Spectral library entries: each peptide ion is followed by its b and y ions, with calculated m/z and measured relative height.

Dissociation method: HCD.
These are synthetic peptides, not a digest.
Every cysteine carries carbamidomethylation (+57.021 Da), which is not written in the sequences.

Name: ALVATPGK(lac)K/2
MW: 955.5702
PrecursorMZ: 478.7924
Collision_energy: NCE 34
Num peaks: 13
147.113 5 y1+
185.128 53 b2+
251.155 4 y4++
284.197 15 b3+
301.679 3 y5++
347.229 10 y2+
355.234 2 b4+
404.250 12 y3+
501.303 100 y4+
602.351 26 y5+
673.388 37 y6+
772.456 34 y7+
885.540 1 y8+

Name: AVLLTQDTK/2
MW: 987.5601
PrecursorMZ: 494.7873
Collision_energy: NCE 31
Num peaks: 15
147.113 18 y1+
171.113 99 b2+
246.127 7 y4++
248.160 28 y2+
284.197 36 b3+
363.187 11 y3+
397.281 3 b4+
409.735 1 y7++
491.246 11 y4+
498.329 1 b5+
592.294 88 y5+
705.378 68 y6+
818.462 100 y7+
842.462 3 b8+
917.530 1 y8+

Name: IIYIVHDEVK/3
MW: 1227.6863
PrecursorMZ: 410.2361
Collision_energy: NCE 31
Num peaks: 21
147.113 39 y1+
188.116 1 y3++
227.175 23 b2+
246.181 35 y2+
314.158 21 y5++
363.693 34 y6++
375.224 10 y3+
390.239 9 b3+
420.235 23 y7++
490.251 24 y4+
492.263 1 b8++
501.766 60 y8++
503.323 1 b4+
541.798 1 b9++
558.308 12 y9++
602.391 1 b5+
627.310 60 y5+
726.378 100 y6+
839.462 40 y7+
983.520 1 b8+
1002.525 11 y8+

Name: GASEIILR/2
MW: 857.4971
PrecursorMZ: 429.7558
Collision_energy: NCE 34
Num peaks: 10
129.066 16 b2+
175.119 100 y1+
216.098 7 b3+
257.689 1 y4++
288.203 22 y2+
345.140 2 b4+
401.287 54 y3+
514.371 78 y4+
643.414 25 y5+
730.446 58 y6+

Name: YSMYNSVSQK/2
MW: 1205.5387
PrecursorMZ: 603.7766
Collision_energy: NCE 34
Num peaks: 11
147.113 53 y1+
251.103 59 b2+
275.171 19 y2+
362.203 92 y3+
461.272 22 y4+
522.245 19 y9++
548.304 40 y5+
662.347 58 y6+
825.410 100 y7+
956.451 78 y8+
1043.483 61 y9+

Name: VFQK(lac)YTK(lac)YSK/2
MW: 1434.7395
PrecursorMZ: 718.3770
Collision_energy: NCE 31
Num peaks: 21
147.113 19 y1+
234.145 41 y2+
247.144 45 b2+
349.690 1 y5++
369.695 3 b5++
375.203 27 b3+
397.208 45 y3+
520.277 2 b7++
531.279 2 y7++
575.319 15 b4+
595.309 14 y8++
597.324 35 y4+
668.843 11 y9++
698.372 64 y5+
738.382 4 b5+
839.430 4 b6+
861.435 100 y6+
1039.546 1 b7+
1061.551 92 y7+
1189.610 38 y8+
1336.678 6 y9+

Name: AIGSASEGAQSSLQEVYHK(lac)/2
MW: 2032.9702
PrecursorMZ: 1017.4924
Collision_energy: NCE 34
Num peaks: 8
110.071 28 H immonium
185.128 6 b2+
219.134 11 y1+
242.150 17 b3+
329.182 8 b4+
356.193 100 y2+
400.219 29 b5+
487.251 13 b6+

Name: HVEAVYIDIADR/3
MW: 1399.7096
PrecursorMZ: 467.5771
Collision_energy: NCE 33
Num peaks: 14
175.119 69 y1+
181.095 11 y3++
237.135 26 b2+
290.146 9 y2+
361.183 40 y3+
366.177 12 b3+
437.214 52 b4+
474.267 53 y4+
536.283 72 b5+
589.294 100 y5+
699.346 37 b6+
702.378 25 y6+
865.441 7 y7+
927.457 8 b8+

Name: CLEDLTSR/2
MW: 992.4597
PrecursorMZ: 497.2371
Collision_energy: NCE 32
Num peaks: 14
175.119 53 y1+
262.151 21 y2+
274.122 36 b2+
296.158 1 y5++
363.199 19 y3+
403.165 9 b3+
417.222 3 y7++
476.283 60 y4+
518.192 2 b4+
591.310 36 y5+
631.276 1 b5+
720.352 100 y6+
732.323 1 b6+
833.436 9 y7+